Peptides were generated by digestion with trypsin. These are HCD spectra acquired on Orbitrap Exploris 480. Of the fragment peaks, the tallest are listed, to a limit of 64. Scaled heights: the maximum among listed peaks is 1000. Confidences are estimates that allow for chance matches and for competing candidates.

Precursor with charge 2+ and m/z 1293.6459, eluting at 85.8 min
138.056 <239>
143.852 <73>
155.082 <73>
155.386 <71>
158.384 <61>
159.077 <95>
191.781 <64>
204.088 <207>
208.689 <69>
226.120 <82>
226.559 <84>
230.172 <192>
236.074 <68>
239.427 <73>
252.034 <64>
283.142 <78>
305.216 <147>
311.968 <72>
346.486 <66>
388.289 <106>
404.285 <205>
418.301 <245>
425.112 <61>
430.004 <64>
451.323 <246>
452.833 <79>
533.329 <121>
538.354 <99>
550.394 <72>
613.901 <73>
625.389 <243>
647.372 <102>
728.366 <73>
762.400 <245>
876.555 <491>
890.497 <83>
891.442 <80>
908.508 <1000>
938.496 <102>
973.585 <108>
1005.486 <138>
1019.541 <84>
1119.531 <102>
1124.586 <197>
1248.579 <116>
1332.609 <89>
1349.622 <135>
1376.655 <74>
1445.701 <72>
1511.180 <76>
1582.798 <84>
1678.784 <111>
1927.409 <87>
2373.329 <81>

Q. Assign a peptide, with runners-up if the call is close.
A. (tmtpro)-VENDENNETLSEPGESSK(tmtpro) (99%)

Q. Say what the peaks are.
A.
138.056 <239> [?]
143.852 <73> [?]
155.082 <73> [int. PG]
155.386 <71> [?]
158.384 <61> [?]
159.077 <95> [?]
191.781 <64> [?]
204.088 <207> [?]
208.689 <69> [?]
226.120 <82> [?]
226.559 <84> [?]
230.172 <192> [?]
236.074 <68> [?]
239.427 <73> [?]
252.034 <64> [?]
283.142 <78> [?]
305.216 <147> [whole tag]
311.968 <72> [?]
346.486 <66> [?]
388.289 <106> [?]
404.285 <205> [b1]
418.301 <245> [?]
425.112 <61> [?]
430.004 <64> [?]
451.323 <246> [y1]
452.833 <79> [?]
533.329 <121> [b2]
538.354 <99> [y2]
550.394 <72> [?]
613.901 <73> [?]
625.389 <243> [y3]
647.372 <102> [b3]
728.366 <73> [?]
762.400 <245> [b4]
876.555 <491> [?]
890.497 <83> [y6-H2O]
891.442 <80> [b5]
908.508 <1000> [y6]
938.496 <102> [?]
973.585 <108> [?]
1005.486 <138> [b6]
1019.541 <84> [y7-H2O]
1119.531 <102> [b7]
1124.586 <197> [y8]
1248.579 <116> [b8]
1332.609 <89> [?]
1349.622 <135> [b9]
1376.655 <74> [?]
1445.701 <72> [?]
1511.180 <76> [?]
1582.798 <84> [?]
1678.784 <111> [b12]
1927.409 <87> [?]
2373.329 <81> [?]

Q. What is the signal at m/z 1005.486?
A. The peak at m/z 1005.486 belongs to b6, i.e. the first 6 residues (VENDEN), charge 1+.